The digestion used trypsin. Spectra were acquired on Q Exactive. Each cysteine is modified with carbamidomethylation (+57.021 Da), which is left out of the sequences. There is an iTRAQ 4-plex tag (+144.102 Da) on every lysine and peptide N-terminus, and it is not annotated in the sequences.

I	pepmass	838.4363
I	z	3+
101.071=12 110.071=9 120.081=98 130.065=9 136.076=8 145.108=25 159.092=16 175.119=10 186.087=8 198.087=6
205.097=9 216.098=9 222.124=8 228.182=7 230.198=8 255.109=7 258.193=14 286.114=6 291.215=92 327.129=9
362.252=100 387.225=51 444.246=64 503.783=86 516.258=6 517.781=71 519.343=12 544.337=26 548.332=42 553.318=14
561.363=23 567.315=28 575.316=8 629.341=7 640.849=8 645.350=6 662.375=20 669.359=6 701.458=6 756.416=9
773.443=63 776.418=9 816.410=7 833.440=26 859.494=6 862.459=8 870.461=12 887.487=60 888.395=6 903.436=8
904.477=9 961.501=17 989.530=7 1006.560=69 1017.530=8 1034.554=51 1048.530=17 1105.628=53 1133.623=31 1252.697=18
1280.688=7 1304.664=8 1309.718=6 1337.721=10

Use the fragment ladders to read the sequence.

Charge 3+ and m/z 838.4363 put the neutral mass of the precursor at 2512.287 Da.

Beginning at water plus a proton (19.018), read the y ions from the C-terminus:
y1 291.215: +272.197 = K(+144.10)
y2 362.252: +71.037 = A
y3 548.332: +186.080 = W
y4 662.375: +114.043 = N
y5 776.418: +114.043 = N
y6 833.440: +57.022 = G
y7 904.477: +71.037 = A
y8 961.501: +57.024 = G
y9 1048.530: +87.029 = S
How far from the last y ion to MH+? 1464.76 = residues left unassigned

From the N-terminus, the b series, with one proton (1.007) as its origin:
b1 258.193: +257.186 = L/I with the terminal +144.10
b3 561.363: +303.170 = possibly F + R
b5 773.443: +212.080 = possibly D + P
b6 887.487: +114.044 = N
b7 1034.554: +147.067 = F
b8 1133.623: +99.069 = V
b9 1280.688: +147.065 = F
b10 1337.721: +57.033 = G

Joining the ladders at b 1337.721 and y 1048.530: 128.05 = Q

These singly charged ions give only part of the sequence: L[303.170 Da][212.080 Da]NFVFGQSGAGNNWAK. L = Leu or Ile.

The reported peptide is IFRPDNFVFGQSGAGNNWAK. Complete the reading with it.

FR accounts for the 303.170 gap (calc. 303.170).
PD accounts for the 212.080 gap (calc. 212.080).
Whole peptide: calculated 2512.286 Da, measured 2512.287.

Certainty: 0.99
Marked peaks:
  291.215 y(1) +K
  362.252 y(2) +A
  548.332 y(3) +W
  662.375 y(4) +N
  776.418 y(5) +N
  833.440 y(6) +G
  904.477 y(7) +A
  961.501 y(8) +G
  1048.530 y(9) +S
  258.193 b(1) +I
  561.363 b(3) +FR
  773.443 b(5) +PD
  387.225 b(5)²⁺
  887.487 b(6) +N
  444.246 b(6)²⁺
  1034.554 b(7) +F
  517.781 b(7)²⁺
  1133.623 b(8) +V
  567.315 b(8)²⁺
  1280.688 b(9) +F
  640.849 b(9)²⁺
  1337.721 b(10) +G
  669.359 b(10)²⁺
  645.350 y(4)-NH3
  816.410 y(6)-NH3
  516.258 y(9)-NH3²⁺
  544.337 b(3)-NH3
  756.416 b(5)-NH3
  870.461 b(6)-NH3
  1017.530 b(7)-NH3
  230.198 a(1)
  859.494 a(6)
  1006.560 a(7)
  1105.628 a(8)
  1252.697 a(9)
  1309.718 a(10)
  186.087 GQ internal
  198.087 QS-H2O internal
  205.097 FG internal
  216.098 QS internal
  286.114 GNN internal
  327.129 PDN internal
  101.071 imm. Q
  120.081 imm. F
  159.092 imm. W
  145.108 cleaved tag